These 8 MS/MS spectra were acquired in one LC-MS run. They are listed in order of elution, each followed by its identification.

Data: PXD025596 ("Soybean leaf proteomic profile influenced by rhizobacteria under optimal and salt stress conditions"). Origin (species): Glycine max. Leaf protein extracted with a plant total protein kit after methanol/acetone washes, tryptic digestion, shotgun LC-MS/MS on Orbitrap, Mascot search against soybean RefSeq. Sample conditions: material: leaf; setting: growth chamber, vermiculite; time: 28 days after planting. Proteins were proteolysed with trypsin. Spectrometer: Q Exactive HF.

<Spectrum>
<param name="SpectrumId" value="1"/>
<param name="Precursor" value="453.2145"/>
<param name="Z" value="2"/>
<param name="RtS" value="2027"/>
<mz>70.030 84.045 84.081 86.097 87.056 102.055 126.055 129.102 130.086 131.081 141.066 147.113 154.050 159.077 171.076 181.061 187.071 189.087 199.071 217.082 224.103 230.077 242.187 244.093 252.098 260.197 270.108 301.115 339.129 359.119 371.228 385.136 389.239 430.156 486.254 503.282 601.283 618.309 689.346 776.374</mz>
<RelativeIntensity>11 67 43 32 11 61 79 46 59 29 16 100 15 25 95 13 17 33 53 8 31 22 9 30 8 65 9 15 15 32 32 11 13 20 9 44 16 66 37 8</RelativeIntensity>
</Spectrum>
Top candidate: ESADNELK, 99%
Modified residues: none | Theoretical neutral mass: 904.4138 Da | Bonds covered: 7 of 7 | Observed mass: 904.414 Da
Fragment ions: 147.113 (y1), 260.197 (y2), 389.239 (y3), 503.282 (y4), 618.309 (y5), 689.346 (y6), 776.374 (y7), 217.082 (b2), 129.102 (y1-H2O), 130.086 (y1-NH3), 242.187 (y2-H2O), 371.228 (y3-H2O), 486.254 (y4-NH3), 601.283 (y5-NH3), 199.071 (b2-H2O), 270.108 (b3-H2O), 385.136 (b4-H2O), 102.055 (a1), 189.087 (a2), 131.081 (int. SA-CO), 141.066 (int. SA-H2O), 159.077 (int. SA), 187.071 (int. AD), 230.077 (int. DN), 244.093 (int. NE), 301.115 (int. ADN), 359.119 (int. DNE), 430.156 (int. ADNE), 84.045 (imm(E-H2O)), 84.081 (imm(K-NH3)), 86.097 (imm(L/I)), 87.056 (imm(N))

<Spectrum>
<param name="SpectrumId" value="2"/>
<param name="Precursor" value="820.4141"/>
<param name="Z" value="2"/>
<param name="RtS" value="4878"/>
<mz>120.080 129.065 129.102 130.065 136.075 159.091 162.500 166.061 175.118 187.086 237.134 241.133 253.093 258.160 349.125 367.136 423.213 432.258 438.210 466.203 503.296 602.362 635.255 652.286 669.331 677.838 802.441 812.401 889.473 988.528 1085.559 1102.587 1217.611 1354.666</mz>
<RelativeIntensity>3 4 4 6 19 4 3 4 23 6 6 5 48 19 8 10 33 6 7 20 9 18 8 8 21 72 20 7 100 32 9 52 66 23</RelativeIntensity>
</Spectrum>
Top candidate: WVHDNVSAEVAASVR, 99%
Modified residues: none | Theoretical neutral mass: 1638.8114 Da | Bonds covered: 10 of 14 | Observed mass: 1638.814 Da
Fragment ions: 175.118 (y1), 432.258 (y4), 503.296 (y5), 602.362 (y6), 802.441 (y8), 889.473 (y9), 988.528 (y10), 1102.587 (y11), 1217.611 (y12), 1354.666 (y13), 677.838 (y13++), 423.213 (b3), 652.286 (b5), 1085.559 (y11-NH3), 669.331 (y13-NH3++), 635.255 (b5-NH3), 258.160 (a2), 237.134 (int. VH), 253.093 (int. HD), 367.136 (int. HDN), 466.203 (int. VHDN), 159.091 (imm(W))

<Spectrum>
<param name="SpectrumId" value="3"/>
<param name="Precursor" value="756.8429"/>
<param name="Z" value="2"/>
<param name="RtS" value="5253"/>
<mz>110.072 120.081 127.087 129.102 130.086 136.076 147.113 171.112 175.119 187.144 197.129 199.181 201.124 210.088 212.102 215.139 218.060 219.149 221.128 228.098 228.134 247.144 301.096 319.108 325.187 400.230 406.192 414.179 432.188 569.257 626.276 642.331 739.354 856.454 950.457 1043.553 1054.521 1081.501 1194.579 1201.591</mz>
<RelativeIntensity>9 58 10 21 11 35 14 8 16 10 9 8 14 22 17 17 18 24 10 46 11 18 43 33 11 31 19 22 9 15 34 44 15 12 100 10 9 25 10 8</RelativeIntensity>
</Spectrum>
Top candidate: GC[+57.0215]TLMPNIGYGSDK, 99%
Modified residues: carbamidomethylation on C2 | Theoretical neutral mass: 1511.6749 Da | Bonds covered: 9 of 13 | Observed mass: 1511.671 Da
Fragment ions: 147.113 (y1), 406.192 (y4), 569.257 (y5), 626.276 (y6), 739.354 (y7), 950.457 (y9), 1081.501 (y10), 1194.579 (y11), 218.060 (b2), 319.108 (b3), 432.188 (b4), 129.102 (y1-H2O), 130.086 (y1-NH3), 301.096 (b3-H2O), 414.179 (b4-H2O), 171.112 (int. IG), 187.144 (int. TL-CO), 197.129 (int. TL-H2O), 212.102 (int. PN), 215.139 (int. TL), 228.134 (int. NI), 325.187 (int. PNI), 136.076 (imm(Y))

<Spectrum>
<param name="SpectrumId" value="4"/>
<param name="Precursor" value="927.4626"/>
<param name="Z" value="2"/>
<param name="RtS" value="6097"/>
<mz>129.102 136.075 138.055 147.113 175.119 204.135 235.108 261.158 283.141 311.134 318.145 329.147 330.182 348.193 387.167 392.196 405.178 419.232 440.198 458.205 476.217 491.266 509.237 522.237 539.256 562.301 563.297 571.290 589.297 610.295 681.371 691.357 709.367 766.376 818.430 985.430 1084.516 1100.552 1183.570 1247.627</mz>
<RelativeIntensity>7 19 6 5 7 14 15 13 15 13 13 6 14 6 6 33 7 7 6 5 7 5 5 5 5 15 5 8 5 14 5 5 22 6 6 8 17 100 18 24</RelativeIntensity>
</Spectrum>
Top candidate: ASTSFLFPGQGAQAVGMGK, 90%
Modified residues: none | Theoretical neutral mass: 1852.9142 Da | Bonds covered: 7 of 18 | Observed mass: 1852.911 Da
Fragment ions: 147.113 (y1), 204.135 (y2), 392.196 (y4), 491.266 (y5), 562.301 (y6), 1100.552 (y12), 1247.627 (y13), 129.102 (y1-H2O), 318.145 (y3-NH3), 329.147 (b4-H2O), 476.217 (b5-H2O), 589.297 (b6-H2O), 235.108 (int. SF), 261.158 (int. FL), 283.141 (int. PGQ), 330.182 (int. SFL-H2O), 348.193 (int. SFL), 539.256 (int. PGQGAQ)

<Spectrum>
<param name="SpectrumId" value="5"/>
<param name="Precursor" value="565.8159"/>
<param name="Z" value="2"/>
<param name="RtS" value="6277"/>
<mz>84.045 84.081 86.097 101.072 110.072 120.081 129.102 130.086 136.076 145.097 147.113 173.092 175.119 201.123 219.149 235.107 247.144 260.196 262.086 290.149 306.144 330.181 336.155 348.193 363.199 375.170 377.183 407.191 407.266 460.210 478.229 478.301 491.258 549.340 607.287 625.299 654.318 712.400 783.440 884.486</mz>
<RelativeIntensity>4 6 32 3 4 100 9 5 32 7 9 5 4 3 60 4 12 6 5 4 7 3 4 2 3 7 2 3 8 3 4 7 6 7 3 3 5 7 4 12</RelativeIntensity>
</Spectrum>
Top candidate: FVTAYAAFLK, 99%
Modified residues: none | Theoretical neutral mass: 1129.6172 Da | Bonds covered: 8 of 9 | Observed mass: 1129.617 Da
Fragment ions: 147.113 (y1), 260.196 (y2), 407.266 (y3), 478.301 (y4), 549.340 (y5), 712.400 (y6), 783.440 (y7), 884.486 (y8), 247.144 (b2), 348.193 (b3), 129.102 (y1-H2O), 130.086 (y1-NH3), 330.181 (b3-H2O), 219.149 (a2), 145.097 (int. TA-CO), 173.092 (int. TA), 201.123 (int. VT), 235.107 (int. AY), 290.149 (int. AAF), 306.144 (int. AYA), 336.155 (int. TAY), 377.183 (int. AYAA), 407.191 (int. TAYA), 84.081 (imm(K-NH3)), 86.097 (imm(L/I)), 120.081 (imm(F)), 136.076 (imm(Y))

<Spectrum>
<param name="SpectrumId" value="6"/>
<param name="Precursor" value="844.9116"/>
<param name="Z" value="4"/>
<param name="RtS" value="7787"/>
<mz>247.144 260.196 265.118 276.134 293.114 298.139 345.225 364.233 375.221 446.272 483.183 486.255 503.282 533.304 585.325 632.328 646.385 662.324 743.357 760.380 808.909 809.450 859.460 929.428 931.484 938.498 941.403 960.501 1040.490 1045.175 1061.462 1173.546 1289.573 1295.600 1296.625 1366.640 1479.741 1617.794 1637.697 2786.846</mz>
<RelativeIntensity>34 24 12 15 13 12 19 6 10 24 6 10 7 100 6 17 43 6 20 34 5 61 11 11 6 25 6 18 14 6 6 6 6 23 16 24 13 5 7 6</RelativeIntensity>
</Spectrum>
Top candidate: GLVDSLFQAPQDAGTHYAVMSSYEYLSTGLR, 90%
Modified residues: none | Theoretical neutral mass: 3375.6082 Da | Bonds covered: 8 of 30 | Observed mass: 3375.617 Da
Fragment ions: 345.225 (y3), 446.272 (y4), 533.304 (y5), 646.385 (y6), 809.450 (y7), 938.498 (y8), 585.325 (b6), 931.484 (b9), 265.118 (int. YE-CO), 276.134 (int. FQ), 293.114 (int. YE)

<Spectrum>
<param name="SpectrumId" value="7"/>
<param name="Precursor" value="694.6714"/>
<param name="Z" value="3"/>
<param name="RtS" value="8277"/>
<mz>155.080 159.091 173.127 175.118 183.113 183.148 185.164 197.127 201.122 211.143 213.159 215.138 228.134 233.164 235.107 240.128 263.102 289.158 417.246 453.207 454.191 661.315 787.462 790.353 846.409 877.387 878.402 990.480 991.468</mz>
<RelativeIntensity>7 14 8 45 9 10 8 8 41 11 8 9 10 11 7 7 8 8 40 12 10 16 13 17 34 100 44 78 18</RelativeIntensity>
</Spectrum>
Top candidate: QNLDIFDFVLSEEDLER, 90%
Modified residues: none | Theoretical neutral mass: 2080.9953 Da | Bonds covered: 7 of 16 | Observed mass: 2080.992 Da
Fragment ions: 175.118 (y1), 417.246 (y3), 661.315 (y5), 790.353 (y6), 877.387 (y7), 990.480 (y8), 846.409 (b7), 453.207 (b4-H2O), 454.191 (b4-NH3), 173.127 (int. LS-CO), 183.113 (int. LS-H2O), 185.164 (int. VL-CO), 201.122 (int. LS), 213.159 (int. VL), 228.134 (int. NL), 235.107 (int. FD-CO), 263.102 (int. FD)

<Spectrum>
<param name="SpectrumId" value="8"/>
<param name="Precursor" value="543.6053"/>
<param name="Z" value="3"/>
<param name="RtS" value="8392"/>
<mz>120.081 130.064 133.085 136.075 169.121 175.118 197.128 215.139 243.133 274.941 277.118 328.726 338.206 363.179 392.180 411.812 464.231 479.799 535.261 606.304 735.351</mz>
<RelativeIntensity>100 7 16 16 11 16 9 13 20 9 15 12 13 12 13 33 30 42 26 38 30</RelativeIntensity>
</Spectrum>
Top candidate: ELIYDLFEAATGMR, 99%
Modified residues: none | Theoretical neutral mass: 1627.7916 Da | Bonds covered: 7 of 13 | Protein: NAD(P)H-quinone oxidoreductase subunit H, chloroplastic (ndhH, Q2PMN8) | Position in protein: 139-152 | Observed mass: 1627.794 Da
Fragment ions: 175.118 (y1), 363.179 (y3), 464.231 (y4), 535.261 (y5), 606.304 (y6), 735.351 (y7), 243.133 (b2), 338.206 (b3-H2O), 215.139 (a2), 277.118 (int. FE), 392.180 (int. IYD), 120.081 (imm(F)), 136.075 (imm(Y))